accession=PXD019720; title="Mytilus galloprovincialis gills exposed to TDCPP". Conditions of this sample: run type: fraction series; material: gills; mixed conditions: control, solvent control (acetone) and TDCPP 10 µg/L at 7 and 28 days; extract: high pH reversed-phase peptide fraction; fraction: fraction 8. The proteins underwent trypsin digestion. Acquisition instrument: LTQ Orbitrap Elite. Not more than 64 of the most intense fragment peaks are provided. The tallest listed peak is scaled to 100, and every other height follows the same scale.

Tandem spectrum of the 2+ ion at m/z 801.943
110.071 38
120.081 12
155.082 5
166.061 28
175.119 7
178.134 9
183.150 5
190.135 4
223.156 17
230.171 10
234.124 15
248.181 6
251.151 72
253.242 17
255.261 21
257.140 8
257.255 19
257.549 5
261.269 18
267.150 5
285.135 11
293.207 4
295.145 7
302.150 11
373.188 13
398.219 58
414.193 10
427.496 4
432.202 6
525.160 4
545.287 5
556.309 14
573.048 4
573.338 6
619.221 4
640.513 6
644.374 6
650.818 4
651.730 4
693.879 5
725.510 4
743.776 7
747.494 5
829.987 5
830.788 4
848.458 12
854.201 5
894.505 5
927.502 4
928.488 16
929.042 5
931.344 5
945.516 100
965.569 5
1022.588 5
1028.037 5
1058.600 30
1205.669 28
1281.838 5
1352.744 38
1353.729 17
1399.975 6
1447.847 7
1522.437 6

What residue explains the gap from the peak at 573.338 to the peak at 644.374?
The gap comes to 71.036. The residue that fits is alanine (A), residue mass 71.037.

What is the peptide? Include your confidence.
1) LHFFIPGFAPLTSR: 99%

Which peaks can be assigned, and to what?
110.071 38 Imm-H
120.081 12 Imm-F
155.082 5 internal PG
166.061 28 none
175.119 7 y1+
178.134 9 none
183.150 5 none
190.135 4 none
223.156 17 a2+
230.171 10 none
234.124 15 none
248.181 6 none
251.151 72 b2+
253.242 17 none
255.261 21 none
257.140 8 internal HF-CO
257.255 19 none
257.549 5 none
261.269 18 none
267.150 5 internal FF-CO
285.135 11 internal HF
293.207 4 none
295.145 7 internal FF
302.150 11 internal PGF
373.188 13 internal PGFA
398.219 58 b3+
414.193 10 none
427.496 4 none
432.202 6 internal HFF
525.160 4 none
545.287 5 b4+
556.309 14 y5-NH3+
573.048 4 none
573.338 6 y5+
619.221 4 none
640.513 6 none
644.374 6 y6+
650.818 4 none
651.730 4 none
693.879 5 none
725.510 4 none
743.776 7 none
747.494 5 none
829.987 5 none
830.788 4 none
848.458 12 y8+
854.201 5 none
894.505 5 none
927.502 4 y9-H2O+
928.488 16 y9-NH3+
929.042 5 none
931.344 5 none
945.516 100 y9+
965.569 5 none
1022.588 5 none
1028.037 5 none
1058.600 30 y10+
1205.669 28 y11+
1281.838 5 none
1352.744 38 y12+
1353.729 17 none
1399.975 6 none
1447.847 7 none
1522.437 6 none

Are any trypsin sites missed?
Zero.

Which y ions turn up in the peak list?
y1, y5, y6, y8, y9, y10, y11 and y12.

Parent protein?
Tubulin beta chain (MGAL_10B062754, A0A8B6FS13), residues 263 to 276; the same sequence is also encoded elsewhere (other genes: 1).